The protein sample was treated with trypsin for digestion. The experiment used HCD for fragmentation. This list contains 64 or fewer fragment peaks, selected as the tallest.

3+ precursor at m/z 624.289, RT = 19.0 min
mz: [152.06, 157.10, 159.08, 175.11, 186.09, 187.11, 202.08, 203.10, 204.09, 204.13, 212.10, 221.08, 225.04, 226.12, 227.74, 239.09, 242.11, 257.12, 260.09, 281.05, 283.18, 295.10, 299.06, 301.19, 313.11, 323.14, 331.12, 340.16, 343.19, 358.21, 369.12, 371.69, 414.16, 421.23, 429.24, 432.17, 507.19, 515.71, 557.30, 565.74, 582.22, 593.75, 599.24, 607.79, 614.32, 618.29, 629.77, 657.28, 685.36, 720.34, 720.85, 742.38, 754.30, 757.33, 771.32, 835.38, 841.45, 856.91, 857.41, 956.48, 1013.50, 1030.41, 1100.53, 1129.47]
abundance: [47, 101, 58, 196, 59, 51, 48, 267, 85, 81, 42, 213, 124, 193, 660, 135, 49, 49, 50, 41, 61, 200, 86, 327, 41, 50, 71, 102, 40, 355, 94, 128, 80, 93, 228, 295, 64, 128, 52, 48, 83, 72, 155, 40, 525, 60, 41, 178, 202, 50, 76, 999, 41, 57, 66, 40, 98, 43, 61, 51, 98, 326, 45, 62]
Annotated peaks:
| m/z | ion |
|---|---|
| 204.13 | y2 +GK |
| 301.19 | y3 +P |
| 358.21 | y4 +G |
| 429.24 | y5 +A |
| 557.30 | y6 +Q |
| 614.32 | y7 +G |
| 685.36 | y8 +A |
| 343.19 | y8²⁺ |
| 742.38 | y9 +G |
| 371.69 | y9²⁺ |
| 841.45 | y10 +V |
| 421.23 | y10²⁺ |
| 956.48 | y11 +D |
| 1013.50 | y12 +G |
| 1100.53 | y13 +S |
| 607.79 | y14²⁺ +N |
| 203.10 | b2 +TT |
| 432.17 | b5 +GGD |
| 657.28 | b7 +PQ |
| 771.32 | b8 +N |
| 1030.41 | b11 +SGD |
| 1129.47 | b12 +V |
| 187.11 | y2-NH3 |
| 283.18 | y3-H2O |
| 242.11 | b3-H2O |
| 414.16 | b5-H2O |
| 754.30 | b8-NH3 |
| 175.11 | a2 |
| 618.29 | prec-H2O³⁺ |
| 157.10 | internal-VG |
| 159.08 | internal-TG |
| 186.09 | internal-GQ |
| 202.08 | internal-NS |
| 212.10 | internal-GPG |
| 226.12 | internal-PQ |
| 257.12 | internal-AGQ |
| 260.09 | internal-SGD |
| 331.12 | internal-TGGD |
| 340.16 | internal-PQN |
| 599.24 | internal-PQNSGD |
Rank 1: TTGGDPQNSGDVGAGQAGPGK
Probability correct: 0.99
Calculated monoisotopic mass: 1869.8453 Da; Intensity explained: 70%; Bond coverage: 15 of 20; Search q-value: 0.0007; Neutral mass: 1869.845 Da; Order not shown by the fragments: G3-D5, P6-Q7, G20-K21